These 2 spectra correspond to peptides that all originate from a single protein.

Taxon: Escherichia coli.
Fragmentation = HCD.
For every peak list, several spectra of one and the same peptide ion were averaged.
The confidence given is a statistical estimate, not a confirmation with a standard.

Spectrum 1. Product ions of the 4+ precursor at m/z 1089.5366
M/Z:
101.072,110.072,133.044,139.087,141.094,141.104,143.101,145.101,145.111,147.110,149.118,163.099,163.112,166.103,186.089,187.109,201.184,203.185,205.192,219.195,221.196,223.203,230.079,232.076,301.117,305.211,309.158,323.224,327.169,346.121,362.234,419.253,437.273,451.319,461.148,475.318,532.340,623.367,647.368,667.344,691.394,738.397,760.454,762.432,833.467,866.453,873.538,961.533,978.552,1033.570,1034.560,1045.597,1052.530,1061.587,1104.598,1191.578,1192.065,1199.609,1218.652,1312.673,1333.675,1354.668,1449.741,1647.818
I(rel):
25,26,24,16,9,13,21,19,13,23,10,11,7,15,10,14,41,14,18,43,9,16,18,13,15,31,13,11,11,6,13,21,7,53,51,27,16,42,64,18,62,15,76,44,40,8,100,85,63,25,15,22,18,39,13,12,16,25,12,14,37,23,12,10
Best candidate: [iTRAQ8plex]-NLDLIC[Carbamidomethyl]ANDVSQPTQGFNSDNNALHLFWQDGDK[iTRAQ8plex] - 0.99
Labelled peaks: 101.07 immonium Q, 110.07 immonium H, 133.04 immonium C(cam), 301.12 int(AND), 305.21 tag ion, 309.16 int(QPT-H2O), 327.17 int(QPT), 346.12 int(C[Carbamidomethyl]AN), 419.25 b1, 451.32 y1, 461.15 int(C[Carbamidomethyl]AND), 532.34 b2, 623.37 y3, 647.37 b3, 738.40 y4, 760.45 b4, 866.45 y5, 873.54 b5, 1033.57 b6, 1034.56 b6 M+1, 1052.53 y6, 1104.60 b7, 1191.58 y18 2+, 1192.07 y18 2+ M+1, 1199.61 y7, 1218.65 b8, 1312.67 y8, 1333.68 b9, 1354.67 y21 2+, 1449.74 y9, 1647.82 b12

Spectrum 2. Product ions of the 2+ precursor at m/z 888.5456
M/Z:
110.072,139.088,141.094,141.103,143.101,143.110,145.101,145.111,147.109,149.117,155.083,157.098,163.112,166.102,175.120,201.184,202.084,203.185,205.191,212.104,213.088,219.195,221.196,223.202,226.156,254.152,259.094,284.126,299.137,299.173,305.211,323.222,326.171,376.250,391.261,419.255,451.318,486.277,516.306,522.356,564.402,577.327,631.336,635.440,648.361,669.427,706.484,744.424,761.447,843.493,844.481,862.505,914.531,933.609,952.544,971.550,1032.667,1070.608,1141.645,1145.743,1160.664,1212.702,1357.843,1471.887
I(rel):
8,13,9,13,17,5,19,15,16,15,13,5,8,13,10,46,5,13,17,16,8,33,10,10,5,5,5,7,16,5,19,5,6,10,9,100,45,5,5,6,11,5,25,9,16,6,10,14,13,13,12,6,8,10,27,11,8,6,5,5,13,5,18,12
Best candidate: [iTRAQ8plex]-NPDIVAGVAALK[iTRAQ8plex] - 0.99
Labelled peaks: 299.17 int(AGVA), 305.21 tag ion, 326.17 int(PDI), 391.26 a1, 419.26 b1, 451.32 y1, 516.31 b2, 564.40 y2, 631.34 b3, 635.44 y3, 706.48 y4, 744.42 b4, 843.49 b5, 914.53 b6, 933.61 y7, 971.55 b7, 1032.67 y8, 1070.61 b8, 1141.65 b9, 1145.74 y9, 1212.70 b10, 1357.84 y11

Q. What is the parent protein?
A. Coenzyme A biosynthesis bifunctional protein CoaBC (coaBC, P0ABQ0).

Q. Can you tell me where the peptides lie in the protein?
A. NPDIVAGVAALK (307-318), NLDLICANDVSQPTQGFNSDNNALHLFWQDGDK (346-378).

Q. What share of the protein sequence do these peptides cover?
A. 11% (45 of 406 residues).